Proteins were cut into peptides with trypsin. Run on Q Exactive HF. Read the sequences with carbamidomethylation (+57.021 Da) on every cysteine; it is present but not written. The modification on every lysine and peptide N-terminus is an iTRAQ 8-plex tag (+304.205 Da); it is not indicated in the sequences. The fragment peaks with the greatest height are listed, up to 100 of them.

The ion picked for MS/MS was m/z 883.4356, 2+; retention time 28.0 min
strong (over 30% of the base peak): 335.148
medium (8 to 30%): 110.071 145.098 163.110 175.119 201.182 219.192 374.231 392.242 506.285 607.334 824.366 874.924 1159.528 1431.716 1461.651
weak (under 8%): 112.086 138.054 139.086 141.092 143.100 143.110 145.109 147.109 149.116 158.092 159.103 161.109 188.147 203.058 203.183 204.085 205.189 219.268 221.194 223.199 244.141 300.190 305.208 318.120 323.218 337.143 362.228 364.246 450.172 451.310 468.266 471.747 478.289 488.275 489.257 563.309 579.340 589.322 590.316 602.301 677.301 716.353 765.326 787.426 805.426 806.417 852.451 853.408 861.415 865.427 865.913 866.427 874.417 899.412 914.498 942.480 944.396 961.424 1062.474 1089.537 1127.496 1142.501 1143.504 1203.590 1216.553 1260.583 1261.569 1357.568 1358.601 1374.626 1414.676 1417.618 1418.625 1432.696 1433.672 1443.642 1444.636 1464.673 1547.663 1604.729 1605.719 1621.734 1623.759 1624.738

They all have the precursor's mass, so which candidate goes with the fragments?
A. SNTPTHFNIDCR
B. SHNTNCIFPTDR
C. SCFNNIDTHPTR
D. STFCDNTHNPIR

Answer: A
b and y ions that find a matching peak: 20 for A, 3 for B, 3 for C and 3 for D.

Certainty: very strong
Identified fragments: 110.07: imm H, 112.09: imm R-NH3, 158.09: y1-NH3, 175.12: y1, 318.12: y2-NH3, 335.15: y2, 364.25: a1, 392.24: b1, 450.17: y3, 471.75: b6++, 478.29: a2, 488.28: b2-H2O, 489.26: b2-NH3, 506.29: b2, 579.34: a3, 589.32: b3-H2O, 590.32: b3-NH3, 602.30: b8++, 607.33: b3, 677.30: y5, 716.35: b10++, 787.43: b5-H2O, 805.43: b5, 824.37: y6, 874.42: parent-H2O++, 874.92: parent-NH3++, 914.50: a6, 942.48: b6, 944.40: y7-NH3, 961.42: y7, 1062.47: y8, 1089.54: b7, 1142.50: y9-NH3, 1143.50: y9-NH3 13C, 1159.53: y9, 1203.59: b8, 1260.58: y10, 1357.57: y11-NH3, 1374.63: y11, 1414.68: b10-NH3, 1431.72: b10